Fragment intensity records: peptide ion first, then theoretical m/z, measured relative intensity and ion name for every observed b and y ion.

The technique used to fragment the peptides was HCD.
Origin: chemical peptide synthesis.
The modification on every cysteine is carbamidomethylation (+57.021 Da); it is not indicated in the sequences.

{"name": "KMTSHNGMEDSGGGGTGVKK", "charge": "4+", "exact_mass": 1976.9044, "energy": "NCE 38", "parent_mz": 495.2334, "peak_mz": [147.113, 216.152, 260.143, 266.676, 275.208, 293.144, 295.187, 323.698, 350.166, 352.208, 374.276, 378.677, 380.719, 424.235, 431.298, 444.197, 448.222, 481.749, 508.718, 532.345, 546.270, 566.232, 585.281, 589.367, 609.748, 638.258, 646.388, 666.769, 699.324, 703.410, 756.346, 760.431, 847.463, 887.386, 962.490, 1016.429, 1091.533], "intensity": [47.2, 8.7, 7.3, 32.6, 85.7, 13.5, 23.4, 41.2, 11.9, 55.2, 16.6, 61.0, 28.8, 15.4, 100.0, 42.1, 4.5, 4.9, 58.0, 39.7, 4.1, 70.8, 21.0, 55.8, 11.9, 7.6, 60.1, 6.3, 6.1, 55.8, 6.9, 51.7, 17.5, 5.8, 9.7, 5.4, 3.3], "annotation": ["y1+", "y4++", "b2+", "y5++", "y2+", "b5++", "y6++", "y7++", "b6++", "y8++", "y3+", "b7++", "y9++", "y10++", "y4+", "b8++", "b4+", "y11++", "b9++", "y5+", "y12++", "b10++", "b5+", "y6+", "b11++", "b12++", "y7+", "b13++", "b6+", "y8+", "b7+", "y9+", "y10+", "b8+", "y11+", "b9+", "y12+"]}

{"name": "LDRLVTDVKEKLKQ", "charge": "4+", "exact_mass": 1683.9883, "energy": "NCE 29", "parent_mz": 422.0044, "peak_mz": [147.076, 193.113, 229.118, 249.655, 258.679, 275.171, 291.524, 299.190, 323.200, 329.866, 349.713, 363.549, 385.219, 387.248, 388.255, 396.571, 407.227, 433.254, 436.782, 486.300, 494.295, 498.303, 513.647, 516.350, 524.642, 544.819, 585.330, 594.353, 597.372, 645.393, 649.377, 650.895, 698.420, 705.919, 773.488, 786.459, 813.446, 872.556, 912.515, 987.583, 1040.610], "intensity": [37.7, 2.4, 2.0, 4.3, 0.4, 12.0, 3.9, 2.3, 1.3, 0.8, 2.1, 6.5, 23.8, 20.3, 7.4, 0.5, 2.0, 0.4, 77.5, 12.9, 22.4, 34.6, 4.1, 8.3, 100.0, 60.0, 10.0, 4.2, 14.5, 21.2, 5.5, 1.0, 1.0, 0.6, 10.3, 0.4, 5.6, 1.7, 0.7, 0.6, 0.4], "annotation": ["y1+", "b3++", "b2+", "b4++", "y4++", "y2+", "y7+++", "b5++", "y5++", "y8+++", "b6++", "y9+++", "b3+", "y6++", "y3+", "y10+++", "b7++", "b11+++", "y7++", "y12+++", "y8++", "b4+", "b13+++", "y4+", "y13+++", "y9++", "b10++", "y10++", "b5+", "y5+", "b11++", "y11++", "b6+", "b12++", "y6+", "y13++", "b7+", "y7+", "b8+", "y8+", "b9+"]}

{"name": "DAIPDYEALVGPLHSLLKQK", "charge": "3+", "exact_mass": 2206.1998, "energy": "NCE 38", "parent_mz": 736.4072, "peak_mz": [147.113, 187.071, 275.171, 300.155, 403.266, 427.266, 516.350, 532.335, 560.846, 610.380, 629.434, 666.922, 702.440, 716.466, 848.493, 853.525, 906.007, 954.533, 1063.662, 1120.684, 1219.752, 1332.836, 1403.873], "intensity": [20.8, 91.0, 26.9, 16.9, 25.1, 13.2, 17.5, 5.0, 23.8, 16.7, 17.9, 9.6, 6.1, 35.7, 13.3, 31.5, 4.0, 11.1, 32.8, 100.0, 46.0, 16.9, 12.6], "annotation": ["y1+", "b2+", "y2+", "b3+", "y3+", "y7++", "y4+", "y9++", "y10++", "y11++", "y5+", "y12++", "y13++", "y6+", "y15++", "y7+", "y16++", "y17++", "y9+", "y10+", "y11+", "y12+", "y13+"]}

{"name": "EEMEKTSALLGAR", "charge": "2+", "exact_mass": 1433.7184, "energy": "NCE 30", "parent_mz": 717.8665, "peak_mz": [175.119, 259.092, 303.178, 390.133, 416.262, 458.782, 529.346, 588.824, 600.383, 653.345, 687.415, 788.462, 916.557, 1045.600, 1176.641], "intensity": [56.7, 41.0, 21.9, 13.3, 12.9, 14.5, 12.6, 38.5, 21.1, 18.9, 56.3, 100.0, 48.2, 34.8, 18.9], "annotation": ["y1+", "b2+", "y3+", "b3+", "y4+", "y9++", "y5+", "y11++", "y6+", "y12++", "y7+", "y8+", "y9+", "y10+", "y11+"]}

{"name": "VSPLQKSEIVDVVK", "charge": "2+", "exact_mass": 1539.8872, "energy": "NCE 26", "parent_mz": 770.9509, "peak_mz": [147.113, 187.108, 246.181, 345.250, 397.245, 460.277, 525.303, 559.345, 572.832, 598.830, 629.374, 648.364, 677.901, 721.417, 740.430, 888.504, 982.557, 1016.599, 1144.657, 1196.652, 1257.741, 1295.721, 1354.794], "intensity": [8.2, 1.5, 4.5, 4.5, 1.7, 1.8, 2.3, 3.7, 4.0, 12.3, 1.5, 4.1, 100.0, 17.4, 2.1, 14.1, 3.8, 12.3, 6.3, 4.9, 1.4, 3.9, 1.7], "annotation": ["y1+", "b2+", "y2+", "y3+", "b4+", "y4+", "b5+", "y5+", "y10++", "b11++", "y11++", "b12++", "y12++", "y13++", "b7+", "y8+", "b9+", "y9+", "y10+", "b11+", "y11+", "b12+", "y12+"]}

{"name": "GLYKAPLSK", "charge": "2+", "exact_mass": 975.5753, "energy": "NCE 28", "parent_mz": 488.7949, "peak_mz": [147.113, 171.113, 234.145, 315.684, 322.211, 334.176, 347.229, 403.742, 415.742, 444.282, 460.284, 462.271, 515.319, 533.308, 630.361, 643.414, 743.445, 806.477, 830.477], "intensity": [29.2, 23.0, 44.2, 4.1, 6.6, 9.5, 4.2, 100.0, 0.8, 55.0, 13.1, 6.9, 93.3, 33.3, 5.5, 73.7, 23.2, 80.6, 13.0], "annotation": ["y1+", "b2+", "y2+", "b6++", "y6++", "b3+", "y3+", "y7++", "b8++", "y4+", "y8++", "b4+", "y5+", "b5+", "b6+", "y6+", "b7+", "y7+", "b8+"]}

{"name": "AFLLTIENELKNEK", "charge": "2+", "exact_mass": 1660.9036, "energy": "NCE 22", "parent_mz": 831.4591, "peak_mz": [147.113, 219.113, 276.155, 332.197, 390.198, 445.281, 518.293, 546.329, 609.322, 631.377, 659.413, 665.864, 693.885, 722.406, 758.406, 760.420, 788.455, 874.463, 1003.505, 1116.589, 1144.625, 1217.637, 1272.720, 1330.721, 1386.763, 1515.805], "intensity": [20.3, 40.6, 12.3, 100.0, 47.6, 27.2, 27.7, 22.3, 29.0, 14.7, 11.0, 67.3, 3.1, 83.2, 7.6, 12.7, 13.3, 41.1, 72.4, 50.7, 14.2, 85.9, 10.0, 30.4, 3.5, 20.1], "annotation": ["y1+", "b2+", "y2+", "b3+", "y3+", "b4+", "y4+", "b5+", "y10++", "y5+", "b6+", "y11++", "b12++", "y12++", "b13++", "y6+", "b7+", "y7+", "y8+", "y9+", "b10+", "y10+", "b11+", "y11+", "b12+", "b13+"]}

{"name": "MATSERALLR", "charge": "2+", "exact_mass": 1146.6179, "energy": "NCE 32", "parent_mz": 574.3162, "peak_mz": [175.119, 203.085, 288.203, 304.133, 314.716, 401.287, 472.324, 473.277, 508.796, 676.308, 860.429, 973.514], "intensity": [100.0, 26.8, 9.1, 10.9, 26.3, 8.8, 13.7, 10.1, 6.1, 7.9, 16.4, 44.2], "annotation": ["y1+", "b2+", "y2+", "b3+", "y5++", "y3+", "y4+", "y8++", "y9++", "b6+", "b8+", "b9+"]}